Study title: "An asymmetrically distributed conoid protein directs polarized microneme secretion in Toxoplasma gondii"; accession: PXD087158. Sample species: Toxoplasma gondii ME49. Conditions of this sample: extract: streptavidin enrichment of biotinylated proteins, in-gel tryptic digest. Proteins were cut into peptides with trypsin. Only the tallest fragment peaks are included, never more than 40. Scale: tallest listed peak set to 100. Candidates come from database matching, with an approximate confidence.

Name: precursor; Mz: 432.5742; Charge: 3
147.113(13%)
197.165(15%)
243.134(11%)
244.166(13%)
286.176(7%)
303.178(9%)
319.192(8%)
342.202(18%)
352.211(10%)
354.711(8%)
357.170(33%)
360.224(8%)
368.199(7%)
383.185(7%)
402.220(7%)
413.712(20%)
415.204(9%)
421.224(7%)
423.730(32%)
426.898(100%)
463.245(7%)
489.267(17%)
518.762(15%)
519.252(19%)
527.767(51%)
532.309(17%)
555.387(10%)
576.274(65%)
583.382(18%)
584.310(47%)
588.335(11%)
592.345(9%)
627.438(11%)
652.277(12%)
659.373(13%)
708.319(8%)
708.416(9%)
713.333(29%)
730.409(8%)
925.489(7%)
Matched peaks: precursor-NH3 3+ at 426.90, y6 at 576.27, y10 2+ at 527.77, y11 2+ at 584.31, y7 2+ at 357.17, y7 at 713.33, y8 2+ at 413.71, y5 at 519.25, int(IEV) at 342.20, b5 at 583.38, y10-H2O 2+ at 518.76, int(IE) at 243.13, a5 at 555.39, b6-NH3 2+ at 352.21, y3 at 303.18, y9 at 925.49, y9 2+ at 463.25
Proposed sequence: KIEVIHGSEGAR 99%
Monoisotopic mass: 1294.6993 Da; Error: +1.1 ppm; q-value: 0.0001; Protein match: SAG-related sequence SRS44 (SRS44, S8EZL1); Protein positions: 100-111; Protein's organism: Toxoplasma gondii; Residues whose order the peaks leave open: S8-E9, G10-R12
Probable co-eluting peptide: KRPSPAAVEAAAK/3 at m/z 432.59, with y1 at 147.11, y4 at 360.22, y5 at 489.27, y6 at 588.34, y7 at 659.37, b7 at 708.42, y8 at 730.41